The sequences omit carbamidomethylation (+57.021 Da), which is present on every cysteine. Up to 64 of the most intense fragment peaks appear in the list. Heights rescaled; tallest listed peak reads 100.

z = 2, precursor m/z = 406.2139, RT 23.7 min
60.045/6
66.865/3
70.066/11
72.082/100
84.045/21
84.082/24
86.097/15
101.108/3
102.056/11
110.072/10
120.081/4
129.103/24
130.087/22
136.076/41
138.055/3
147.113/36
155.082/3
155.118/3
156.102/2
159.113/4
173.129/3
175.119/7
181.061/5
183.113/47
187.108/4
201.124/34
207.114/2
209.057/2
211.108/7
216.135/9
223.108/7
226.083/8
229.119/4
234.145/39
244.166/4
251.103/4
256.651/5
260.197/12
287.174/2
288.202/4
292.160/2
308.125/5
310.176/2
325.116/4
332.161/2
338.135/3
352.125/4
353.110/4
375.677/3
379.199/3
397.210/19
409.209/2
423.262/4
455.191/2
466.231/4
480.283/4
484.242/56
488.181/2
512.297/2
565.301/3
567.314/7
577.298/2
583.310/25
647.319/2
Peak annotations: [(147.113, "y1 +K"), (234.145, "y2 +S"), (397.210, "y3 +Y"), (484.242, "y4 +S"), (583.310, "y5 +V"), (292.160, "y5^2+"), (229.119, "b2 +EV"), (129.103, "y1-H2O"), (130.087, "y1-NH3"), (216.135, "y2-H2O"), (379.199, "y3-H2O"), (466.231, "y4-H2O"), (565.301, "y5-H2O"), (211.108, "b2-H2O"), (310.176, "b3-H2O"), (102.056, "a1"), (201.124, "a2"), (159.113, "internal VS-CO"), (187.108, "internal VS"), (223.108, "internal SY-CO"), (251.103, "internal SY"), (338.135, "internal SYS"), (60.045, "S immonium"), (72.082, "V immonium"), (84.045, "E-H2O immonium"), (84.082, "K-NH3 immonium"), (101.108, "K immonium"), (136.076, "Y immonium")]
Sequence: EVVSYSK
Assignment confidence: 99%
Other possibilities: none
Modified residues: none
Formula: C36H58N8O13
Intensity explained: 71%
Precursor neutral mass: 810.413 Da

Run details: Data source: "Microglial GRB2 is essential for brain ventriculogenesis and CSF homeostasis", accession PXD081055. In terms of species, the sample is from Mus musculus. The sample: material: whole brain; genotype: wild type (Grb2 fl/fl control). Digest: trypsin. Acquisition details: instrument Q Exactive Plus, fragmentation HCD.